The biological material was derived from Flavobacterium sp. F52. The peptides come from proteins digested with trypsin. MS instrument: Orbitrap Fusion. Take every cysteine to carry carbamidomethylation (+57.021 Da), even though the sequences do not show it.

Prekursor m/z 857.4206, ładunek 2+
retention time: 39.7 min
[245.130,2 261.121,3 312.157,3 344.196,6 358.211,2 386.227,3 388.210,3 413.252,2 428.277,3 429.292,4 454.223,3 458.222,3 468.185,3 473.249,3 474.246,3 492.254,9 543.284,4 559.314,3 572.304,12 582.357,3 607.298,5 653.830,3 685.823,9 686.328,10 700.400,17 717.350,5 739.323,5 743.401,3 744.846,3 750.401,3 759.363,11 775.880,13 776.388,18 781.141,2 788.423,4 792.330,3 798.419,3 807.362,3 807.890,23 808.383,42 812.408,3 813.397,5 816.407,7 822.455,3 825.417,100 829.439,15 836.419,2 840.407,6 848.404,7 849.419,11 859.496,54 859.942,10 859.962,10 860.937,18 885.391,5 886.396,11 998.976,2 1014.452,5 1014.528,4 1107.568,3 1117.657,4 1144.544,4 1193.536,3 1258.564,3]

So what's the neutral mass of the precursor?
1712.827 Da; that is (m/z − 1.00728) times 2.

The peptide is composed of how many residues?
Length: 14 residues.

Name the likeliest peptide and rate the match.
VPFLDKEFMDVAM[Oxidation]R
ID confidence: 95%

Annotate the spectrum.
492.254 is y4; 607.298 is y5 +D; 885.391 is y7 +FM; 1014.452 is y8 +E; 685.823 is y11++ +LDK; 759.363 is y12++ +F; 807.890 is y13++ +P; 344.196 is b3 +VPF; 572.304 is b5 +LD; 700.400 is b6 +K; 829.439 is b7 +E; 1107.568 is b9 +FM; 474.246 is y4-H2O; 543.284 is y5-CH4SO; 775.880 is y13-CH4SO++; 812.408 is b7-NH3; 825.417 is precursor-CH4SO++; 848.404 is precursor-H2O++; 358.211 is int PFL; 686.328 is y11++ isotope; 776.388 is y13-CH4SO++ isotope

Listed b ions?
b3, b5, b6, b7 and b9.

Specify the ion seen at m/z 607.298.
The ion y5 accounts for m/z 607.298: the last 5 residues (DVAMR), charge 1+.

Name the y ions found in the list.
y4, y5, y7, y8, y11, y12 and y13.

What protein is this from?
asparagine synthase (glutamine-hydrolyzing) (UN65_05655, A0AAI8CH81, Flavobacterium columnare), residues 402 to 415; it is shared, with other genes numbering 3.